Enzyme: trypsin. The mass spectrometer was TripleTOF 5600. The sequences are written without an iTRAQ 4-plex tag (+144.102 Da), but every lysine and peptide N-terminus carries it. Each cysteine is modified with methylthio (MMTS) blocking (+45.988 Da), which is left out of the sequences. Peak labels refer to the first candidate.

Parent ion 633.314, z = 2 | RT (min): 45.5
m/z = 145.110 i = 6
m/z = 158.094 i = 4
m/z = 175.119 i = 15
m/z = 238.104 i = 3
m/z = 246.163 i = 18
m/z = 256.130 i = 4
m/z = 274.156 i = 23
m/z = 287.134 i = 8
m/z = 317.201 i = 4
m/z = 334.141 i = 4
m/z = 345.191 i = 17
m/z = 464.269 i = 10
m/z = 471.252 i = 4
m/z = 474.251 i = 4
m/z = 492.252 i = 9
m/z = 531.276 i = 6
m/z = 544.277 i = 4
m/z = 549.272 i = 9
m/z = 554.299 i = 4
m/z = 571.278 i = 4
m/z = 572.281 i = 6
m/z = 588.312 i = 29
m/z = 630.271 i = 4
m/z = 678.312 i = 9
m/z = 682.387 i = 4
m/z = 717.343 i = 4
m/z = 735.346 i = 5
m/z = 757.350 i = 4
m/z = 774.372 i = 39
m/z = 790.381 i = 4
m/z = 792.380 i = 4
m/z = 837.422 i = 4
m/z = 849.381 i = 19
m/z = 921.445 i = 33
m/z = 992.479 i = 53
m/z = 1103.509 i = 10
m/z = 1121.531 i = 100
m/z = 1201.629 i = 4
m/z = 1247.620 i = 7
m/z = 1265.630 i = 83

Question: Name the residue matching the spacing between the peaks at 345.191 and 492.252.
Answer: The separation is 147.061, consistent with phenylalanine (F) at residue mass 147.068.

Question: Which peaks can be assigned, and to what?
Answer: 145.110 [tag ion]; 158.094 [y1-NH3+]; 175.119 [y1+]; 274.156 [b1+]; 287.134 [y2-NH3+]; 334.141 [internal FGE]; 345.191 [b2+]; 464.269 [a3+]; 474.251 [b3-H2O+]; 492.252 [b3+]; 531.276 [b4-H2O+]; 549.272 [b4+]; 571.278 [y6-NH3+]; 588.312 [y6+]; 678.312 [b5+]; 717.343 [y7+]; 735.346 [b6+]; 757.350 [y8-NH3+]; 774.372 [y8+]; 792.380 [b7+]; 849.381 [b8+]; 921.445 [y9+]; 992.479 [y10+]; 1265.630 [parent+]

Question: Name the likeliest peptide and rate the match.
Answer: EAFGEGGGIER (almost certain)

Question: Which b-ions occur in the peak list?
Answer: b1, b2, b3, b4, b5, b6, b7 and b8.